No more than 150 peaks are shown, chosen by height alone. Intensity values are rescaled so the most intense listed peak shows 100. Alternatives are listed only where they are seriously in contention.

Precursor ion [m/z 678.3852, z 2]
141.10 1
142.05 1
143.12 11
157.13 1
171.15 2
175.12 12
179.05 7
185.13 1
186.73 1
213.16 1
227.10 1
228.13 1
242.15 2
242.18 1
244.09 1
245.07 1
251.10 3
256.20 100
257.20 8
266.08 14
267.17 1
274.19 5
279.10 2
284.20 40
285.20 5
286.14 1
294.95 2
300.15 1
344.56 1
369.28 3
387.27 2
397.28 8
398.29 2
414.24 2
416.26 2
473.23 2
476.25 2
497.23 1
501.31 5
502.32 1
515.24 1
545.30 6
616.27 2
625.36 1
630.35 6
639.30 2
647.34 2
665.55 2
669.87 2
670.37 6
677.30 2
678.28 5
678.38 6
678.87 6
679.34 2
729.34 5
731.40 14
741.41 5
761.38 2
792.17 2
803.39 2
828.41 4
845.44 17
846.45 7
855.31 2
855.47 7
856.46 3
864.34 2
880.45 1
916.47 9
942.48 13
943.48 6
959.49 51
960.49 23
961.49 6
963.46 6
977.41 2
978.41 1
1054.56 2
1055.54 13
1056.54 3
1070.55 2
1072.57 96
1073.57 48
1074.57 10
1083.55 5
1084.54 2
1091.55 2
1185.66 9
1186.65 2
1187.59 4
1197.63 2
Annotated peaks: 175.12 [y1], 274.19 [y2], 387.27 [y3], 501.31 [y4], 630.35 [y5], 731.40 [y6], 845.44 [y7], 959.49 [y8], 1072.57 [y9], 1185.66 [y10], 284.20 [b2], 397.28 [b3], 625.36 [b5], 828.41 [y7-17], 1054.56 [y9-18], 1055.54 [y9-17], 267.17 [b2-17], 476.25 [b8-18^2], 143.12 [a1], 256.20 [a2], 369.28 [a3], 669.87 [precursor-17^2], 678.38 [precursor^2], 213.16 [internal-LV], 228.13 [internal-IN], 244.09 [internal-EN], 257.20 [a2 isotope], 285.20 [b2 isotope], 502.32 [y4 isotope], 846.45 [y7 isotope], 960.49 [y8 isotope], 961.49 [y8 2nd isotope], 1056.54 [y9-17 isotope], 1073.57 [y9 isotope], 1074.57 [y9 2nd isotope]
Ranked matches:
* (+42.01)-KIINNTENLVR, probability 90%
* K(+42.01)IINNTENLVR, probability 10%
Molecular formula: C58H102N18O19
Calculated mass: 1354.7569 Da
Mass error: -0.7 ppm
Matched intensity: 75%
Cleavages seen: 10 of 10
Source protein: Phosphoserine aminotransferase (PSAT1, Q9Y617)
Measured neutral mass: 1354.756 Da

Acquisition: Taxonomy: Homo sapiens. Frag. method: HCD.